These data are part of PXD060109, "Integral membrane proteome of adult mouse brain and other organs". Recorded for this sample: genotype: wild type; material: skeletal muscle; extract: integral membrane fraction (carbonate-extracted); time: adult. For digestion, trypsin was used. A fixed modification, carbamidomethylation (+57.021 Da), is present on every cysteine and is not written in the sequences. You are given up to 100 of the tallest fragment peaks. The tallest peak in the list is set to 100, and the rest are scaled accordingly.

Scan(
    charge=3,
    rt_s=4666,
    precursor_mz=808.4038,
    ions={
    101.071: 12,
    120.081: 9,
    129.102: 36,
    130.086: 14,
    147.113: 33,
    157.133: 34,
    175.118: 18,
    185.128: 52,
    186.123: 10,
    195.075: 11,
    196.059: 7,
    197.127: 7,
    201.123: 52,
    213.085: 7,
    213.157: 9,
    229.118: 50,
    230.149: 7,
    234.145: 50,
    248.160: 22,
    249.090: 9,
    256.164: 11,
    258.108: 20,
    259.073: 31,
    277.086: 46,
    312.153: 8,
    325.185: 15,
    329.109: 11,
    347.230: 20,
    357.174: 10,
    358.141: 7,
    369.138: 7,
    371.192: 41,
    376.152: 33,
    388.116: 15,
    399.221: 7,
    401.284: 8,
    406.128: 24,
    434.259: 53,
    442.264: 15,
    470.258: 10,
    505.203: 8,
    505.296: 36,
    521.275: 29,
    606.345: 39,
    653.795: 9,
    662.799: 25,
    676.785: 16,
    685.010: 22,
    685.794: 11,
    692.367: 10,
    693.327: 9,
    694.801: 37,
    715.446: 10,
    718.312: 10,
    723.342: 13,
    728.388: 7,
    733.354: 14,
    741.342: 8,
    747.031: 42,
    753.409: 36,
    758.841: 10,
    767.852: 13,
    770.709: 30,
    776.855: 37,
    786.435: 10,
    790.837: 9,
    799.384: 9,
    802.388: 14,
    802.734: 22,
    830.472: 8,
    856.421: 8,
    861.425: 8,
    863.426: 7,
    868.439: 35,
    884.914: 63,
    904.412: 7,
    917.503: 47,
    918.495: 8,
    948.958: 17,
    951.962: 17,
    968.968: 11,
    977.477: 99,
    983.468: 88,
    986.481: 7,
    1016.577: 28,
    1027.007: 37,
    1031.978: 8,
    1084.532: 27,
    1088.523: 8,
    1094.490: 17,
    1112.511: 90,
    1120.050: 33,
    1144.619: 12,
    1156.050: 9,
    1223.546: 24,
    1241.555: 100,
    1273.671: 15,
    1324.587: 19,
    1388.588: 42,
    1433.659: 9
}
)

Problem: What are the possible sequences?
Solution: LAADVGKGSSQREFNGLGDCLTK (prob. 99%)

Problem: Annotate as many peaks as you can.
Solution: 101.071 immonium Q; 120.081 immonium F; 129.102 y(1)-H2O; 130.086 y(1)-NH3; 147.113 y(1); 157.133 a(2); 185.128 b(2); 230.149 y(2)-H2O; 248.160 y(2); 256.164 b(3); 258.108 internal AAD; 357.174 internal AADV; 371.192 b(4); 442.264 a(5); 470.258 b(5); 521.275 y(4); 693.327 y(6); 747.031 y(21)³⁺; 770.709 y(22)³⁺; 802.388 precursor-H2O³⁺; 802.734 precursor-NH3³⁺; 856.421 y(15)²⁺; 863.426 y(8); 868.439 b(10)-H2O; 884.914 y(16)²⁺; 948.958 y(17)²⁺; 951.962 b(19)²⁺; 968.968 y(18)-NH3²⁺; 977.477 y(9); 1027.007 y(19)²⁺; 1031.978 b(20)²⁺; 1084.532 y(20)²⁺; 1088.523 b(21)²⁺; 1120.050 y(21)²⁺
Probably co-isolated: LTQEQVSDSQVLIR [z=2] - 175.118 y(1); 401.284 y(3); 715.446 y(6); 830.472 y(7); 917.503 y(8); 1016.577 y(9); 1273.671 y(11)